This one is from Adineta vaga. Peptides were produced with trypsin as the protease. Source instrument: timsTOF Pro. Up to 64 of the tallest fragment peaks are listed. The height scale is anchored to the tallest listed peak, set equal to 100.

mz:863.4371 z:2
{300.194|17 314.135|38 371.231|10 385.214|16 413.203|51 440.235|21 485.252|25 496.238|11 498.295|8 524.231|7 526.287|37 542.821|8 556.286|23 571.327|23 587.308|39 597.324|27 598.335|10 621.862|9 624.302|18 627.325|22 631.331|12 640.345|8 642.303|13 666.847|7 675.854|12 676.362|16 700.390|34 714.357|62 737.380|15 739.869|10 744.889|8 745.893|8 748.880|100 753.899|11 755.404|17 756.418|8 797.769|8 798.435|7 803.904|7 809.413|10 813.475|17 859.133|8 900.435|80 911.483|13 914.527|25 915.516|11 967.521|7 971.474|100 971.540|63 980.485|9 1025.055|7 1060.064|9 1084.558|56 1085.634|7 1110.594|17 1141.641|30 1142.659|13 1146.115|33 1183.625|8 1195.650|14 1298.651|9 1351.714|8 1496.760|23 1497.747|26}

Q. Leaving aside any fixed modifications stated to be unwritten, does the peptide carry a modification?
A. No modifications to list.

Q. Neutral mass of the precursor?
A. 1724.860 Da, from (m/z − 1.00728) × 2.

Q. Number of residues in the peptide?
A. Its length is 15 residues.

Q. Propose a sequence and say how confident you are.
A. TQPTDVLAWSAAYFR
P(correct): 0.99

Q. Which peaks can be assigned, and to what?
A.
y8+: 971.474
y13++: 748.880
y7+: 900.435
y6+: 714.357
y9+: 1084.558
PTDV internal: 413.203
PTD internal: 314.135
PTDVL internal: 526.287
PTDVLA internal: 597.324
y3+: 485.252
y4+: 556.286
y13+: 1496.760
y5+: 627.325
b6-H2O+: 624.302
b7-H2O+: 737.380
b6+: 642.303
y13-H2O++: 739.869
y11+: 1298.651
y10+: 1183.625
y14-H2O++: 803.904

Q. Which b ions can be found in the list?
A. b6.

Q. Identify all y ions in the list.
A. y3, y4, y5, y6, y7, y8, y9, y10, y11 and y13.

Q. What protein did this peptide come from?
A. Uncharacterized protein (EDS130_LOCUS2178, A0A813N1N0, Adineta ricciae), residues 40 to 54; number of other genes with the same peptide: 8.

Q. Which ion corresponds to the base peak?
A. The peak at m/z 971.474 belongs to y8+, i.e. the last 8 residues (AWSAAYFR), charge 1+.